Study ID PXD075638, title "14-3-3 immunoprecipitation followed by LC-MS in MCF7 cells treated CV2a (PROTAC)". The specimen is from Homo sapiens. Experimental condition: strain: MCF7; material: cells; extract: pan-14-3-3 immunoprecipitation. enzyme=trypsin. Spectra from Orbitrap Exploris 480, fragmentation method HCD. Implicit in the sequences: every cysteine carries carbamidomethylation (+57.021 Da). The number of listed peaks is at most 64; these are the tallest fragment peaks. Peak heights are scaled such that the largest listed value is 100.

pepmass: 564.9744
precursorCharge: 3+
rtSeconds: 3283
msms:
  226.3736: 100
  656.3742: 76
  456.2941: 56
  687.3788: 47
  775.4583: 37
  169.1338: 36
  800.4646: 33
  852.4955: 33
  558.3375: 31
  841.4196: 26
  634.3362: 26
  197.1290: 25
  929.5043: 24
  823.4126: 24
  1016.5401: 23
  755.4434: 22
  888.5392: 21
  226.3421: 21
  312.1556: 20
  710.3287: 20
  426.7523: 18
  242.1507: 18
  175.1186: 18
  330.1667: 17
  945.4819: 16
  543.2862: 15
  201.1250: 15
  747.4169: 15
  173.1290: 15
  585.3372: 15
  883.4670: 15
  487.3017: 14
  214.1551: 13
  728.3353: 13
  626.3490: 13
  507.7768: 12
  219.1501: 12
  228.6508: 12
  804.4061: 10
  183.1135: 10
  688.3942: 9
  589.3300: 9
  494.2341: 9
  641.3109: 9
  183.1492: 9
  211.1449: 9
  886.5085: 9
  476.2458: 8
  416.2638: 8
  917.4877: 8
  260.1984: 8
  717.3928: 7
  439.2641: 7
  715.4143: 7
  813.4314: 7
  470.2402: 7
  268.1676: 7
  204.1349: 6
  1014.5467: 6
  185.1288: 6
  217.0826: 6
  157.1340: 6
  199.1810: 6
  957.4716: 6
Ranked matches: {"LDHQFSLPVAEPALR": 0.99}
Elemental formula: C77H121N21O22; Intensity explained: 33%; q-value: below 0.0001; Protein match: Histone deacetylase 4 (HDAC4, P56524); Protein positions: 53-67; Taxon: Homo sapiens; Residues the ladder does not order: L1-Q4, P12-L14
Peak labels: 656.3742 = y6, 456.2941 = y4, 852.4955 = y8, 841.4196 = b7, 823.4126 = b7-H2O, 755.4434 = y7, 710.3287 = b6-H2O, 426.7523 = y8++, 175.1186 = y1, 201.1250 = a2, 585.3372 = y5, 728.3353 = b6, 228.6508 = y4++, 494.2341 = b4, 641.3109 = b5, 439.2641 = y4-NH3, 813.4314 = a7, 268.1676 = int PVA
Probable co-eluting peptide: LSELEAALQR (2+), giving 330.1667 = b3, 416.2638 = y3, 487.3017 = y4, 558.3375 = y5, 687.3788 = y6, 800.4646 = y7, 929.5043 = y8, 1016.5401 = y9